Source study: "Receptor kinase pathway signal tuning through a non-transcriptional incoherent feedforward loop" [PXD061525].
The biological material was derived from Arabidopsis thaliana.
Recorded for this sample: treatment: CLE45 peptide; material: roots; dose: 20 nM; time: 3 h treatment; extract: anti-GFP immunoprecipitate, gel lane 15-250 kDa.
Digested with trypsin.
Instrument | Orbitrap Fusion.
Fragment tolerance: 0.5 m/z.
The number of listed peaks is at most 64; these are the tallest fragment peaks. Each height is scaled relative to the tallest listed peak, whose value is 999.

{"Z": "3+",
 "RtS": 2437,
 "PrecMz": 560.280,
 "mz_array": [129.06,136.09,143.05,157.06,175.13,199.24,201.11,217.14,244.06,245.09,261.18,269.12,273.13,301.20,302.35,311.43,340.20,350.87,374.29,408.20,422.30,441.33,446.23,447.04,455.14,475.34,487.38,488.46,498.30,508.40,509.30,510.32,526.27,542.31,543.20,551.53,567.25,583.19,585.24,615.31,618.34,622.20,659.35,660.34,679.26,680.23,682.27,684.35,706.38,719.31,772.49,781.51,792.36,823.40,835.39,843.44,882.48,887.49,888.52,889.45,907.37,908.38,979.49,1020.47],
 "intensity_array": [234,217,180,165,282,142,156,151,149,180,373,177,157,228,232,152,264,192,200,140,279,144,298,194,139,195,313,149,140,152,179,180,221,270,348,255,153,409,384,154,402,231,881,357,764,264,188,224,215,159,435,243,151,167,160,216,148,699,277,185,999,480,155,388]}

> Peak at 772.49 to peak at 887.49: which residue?
The residue matching the gap of 115.00 is aspartate (D), residue mass 115.03.

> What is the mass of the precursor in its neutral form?
Mass (neutral) 1677.818 Da, computed as (m/z − 1.00728) × 3.

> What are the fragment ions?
{"175.13": "y1 +R", "446.23": "y4 +GTI", "659.35": "y6 +VN", "772.49": "y7 +L", "887.49": "y8 +D", "301.20": "b2 +HY", "475.34": "b4 +SS", "622.20": "b5 +M(+15.99)", "679.26": "b6 +G", "340.20": "b6^2+", "792.36": "b7 +L", "907.37": "b8 +D", "1020.47": "b9 +L", "542.31": "y5-H2O", "273.13": "a2", "136.09": "imm Y", "660.34": "y6 13C", "680.23": "b6 13C", "888.52": "y8 13C", "908.38": "b8 13C"}

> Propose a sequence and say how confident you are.
HYSSM(+15.99)GLDLVNGTIR 99%

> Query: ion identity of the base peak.
m/z 907.37 corresponds to b8, i.e. the first 8 residues (HYSSMGLD), charge 1+.

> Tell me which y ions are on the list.
y1, y4, y6, y7 and y8.

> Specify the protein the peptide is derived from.
T-complex protein 1 subunit alpha (CCT1, P28769), residues 485 to 499 (other genes whose proteins hold it: 1).

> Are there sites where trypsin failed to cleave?
There are none.